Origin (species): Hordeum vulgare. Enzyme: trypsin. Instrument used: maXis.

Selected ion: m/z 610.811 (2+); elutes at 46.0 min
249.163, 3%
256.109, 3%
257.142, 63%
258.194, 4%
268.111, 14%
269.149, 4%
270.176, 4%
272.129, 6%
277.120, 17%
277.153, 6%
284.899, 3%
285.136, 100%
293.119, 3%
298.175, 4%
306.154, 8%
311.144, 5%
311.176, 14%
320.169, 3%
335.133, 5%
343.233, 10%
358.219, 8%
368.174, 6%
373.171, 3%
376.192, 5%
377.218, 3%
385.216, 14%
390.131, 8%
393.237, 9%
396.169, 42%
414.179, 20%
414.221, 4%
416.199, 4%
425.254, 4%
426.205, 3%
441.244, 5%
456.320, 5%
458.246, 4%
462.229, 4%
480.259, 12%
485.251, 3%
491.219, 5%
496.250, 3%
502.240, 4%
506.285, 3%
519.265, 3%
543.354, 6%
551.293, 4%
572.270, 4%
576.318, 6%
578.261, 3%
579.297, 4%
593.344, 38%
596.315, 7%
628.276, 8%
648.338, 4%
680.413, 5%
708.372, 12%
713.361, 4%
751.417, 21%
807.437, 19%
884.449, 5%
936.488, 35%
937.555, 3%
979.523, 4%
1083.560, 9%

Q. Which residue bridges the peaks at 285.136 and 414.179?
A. The difference is 129.043, which corresponds to glutamate (E), residue mass 129.043.

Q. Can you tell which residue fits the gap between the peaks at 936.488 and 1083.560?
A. The peaks are 147.072 apart, matching phenylalanine (F) with residue mass 147.068.

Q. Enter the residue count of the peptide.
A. Its length is 10 residues.

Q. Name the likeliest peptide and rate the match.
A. {"HFEVDLSAFR": 0.99}

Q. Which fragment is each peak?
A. {"257.14": "a2", "277.12": "internal FE", "285.14": "b2", "396.17": "b3-H2O", "414.18": "b3", "480.26": "y4", "491.22": "internal FEVD", "576.32": "y5-NH3", "593.34": "y5", "628.28": "b5", "708.37": "y6", "807.44": "y7", "936.49": "y8", "1083.56": "y9"}

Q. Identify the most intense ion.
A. Assignment for m/z 285.136: b2, i.e. the first 2 residues (HF), charge 1+.

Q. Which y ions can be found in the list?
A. y4, y5, y6, y7, y8 and y9.